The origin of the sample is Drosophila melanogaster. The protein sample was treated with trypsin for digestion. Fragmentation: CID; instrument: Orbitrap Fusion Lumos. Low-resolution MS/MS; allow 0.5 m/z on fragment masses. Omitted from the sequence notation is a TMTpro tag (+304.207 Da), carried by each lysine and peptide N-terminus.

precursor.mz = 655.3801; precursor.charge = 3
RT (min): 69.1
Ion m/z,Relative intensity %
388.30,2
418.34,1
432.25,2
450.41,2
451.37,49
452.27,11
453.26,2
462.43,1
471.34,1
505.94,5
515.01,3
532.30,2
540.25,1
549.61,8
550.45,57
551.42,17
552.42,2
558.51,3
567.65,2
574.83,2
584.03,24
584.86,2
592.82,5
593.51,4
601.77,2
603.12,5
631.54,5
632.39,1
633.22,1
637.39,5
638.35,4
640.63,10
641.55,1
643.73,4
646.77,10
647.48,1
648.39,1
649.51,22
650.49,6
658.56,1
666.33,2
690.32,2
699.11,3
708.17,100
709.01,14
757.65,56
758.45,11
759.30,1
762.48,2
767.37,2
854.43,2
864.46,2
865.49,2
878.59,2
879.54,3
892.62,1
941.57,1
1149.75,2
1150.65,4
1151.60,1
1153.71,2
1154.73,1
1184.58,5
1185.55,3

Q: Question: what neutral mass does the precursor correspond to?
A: Mass (neutral) 1963.118 Da, computed as (m/z − 1.00728) × 3.

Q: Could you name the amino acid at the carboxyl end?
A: Lysine (K).

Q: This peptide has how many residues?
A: It has 13 residues.

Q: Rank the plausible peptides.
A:
* FVDTSSSSSLVVK - confident

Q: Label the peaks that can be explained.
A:
708.17: b11++
550.45: y2
757.65: b12++
451.37: y1
649.51: y3
650.49: y3 13C
631.54: y3-H2O
592.82: b9-H2O++
1184.58: b9-H2O
505.94: b7-H2O++
558.51: b8++
515.01: b7++
1185.55: b9-H2O 13C
762.48: y4
632.39: y3-H2O 13C
941.57: b6